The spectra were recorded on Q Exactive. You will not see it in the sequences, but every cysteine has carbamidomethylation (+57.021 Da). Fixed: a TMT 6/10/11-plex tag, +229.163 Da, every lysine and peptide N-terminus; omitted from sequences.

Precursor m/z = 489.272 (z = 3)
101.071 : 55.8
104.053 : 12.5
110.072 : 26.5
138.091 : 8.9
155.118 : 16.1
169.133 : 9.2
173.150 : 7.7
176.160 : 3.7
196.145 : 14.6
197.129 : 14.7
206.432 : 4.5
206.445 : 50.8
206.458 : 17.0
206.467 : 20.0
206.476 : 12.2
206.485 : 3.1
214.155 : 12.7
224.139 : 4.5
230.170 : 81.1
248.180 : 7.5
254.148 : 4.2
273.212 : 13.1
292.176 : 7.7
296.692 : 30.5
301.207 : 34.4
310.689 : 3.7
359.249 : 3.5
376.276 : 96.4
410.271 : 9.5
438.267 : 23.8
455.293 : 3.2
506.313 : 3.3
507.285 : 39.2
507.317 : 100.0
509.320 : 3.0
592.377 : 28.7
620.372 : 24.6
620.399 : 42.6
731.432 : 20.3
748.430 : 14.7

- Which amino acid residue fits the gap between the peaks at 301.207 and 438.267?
  A difference of 137.060 is observed; it matches histidine (H), residue mass 137.059.

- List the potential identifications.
  AHS[Phospho]IQIMK
Assignment confidence: near certain

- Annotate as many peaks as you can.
  y2 at 507.317, y1 at 376.276, tag ion at 230.170, immonium Q at 101.071, y3 at 620.399, b3-H3PO4 at 507.285, b1 at 301.207, immonium H at 110.072, b4-H3PO4 at 620.372, b2 at 438.267, y4-NH3 at 731.432, a1 at 273.212, immonium M at 104.053, a2 at 410.271, b3-H3PO4^2 at 254.148, b4-H3PO4^2 at 310.689, y1-NH3 at 359.249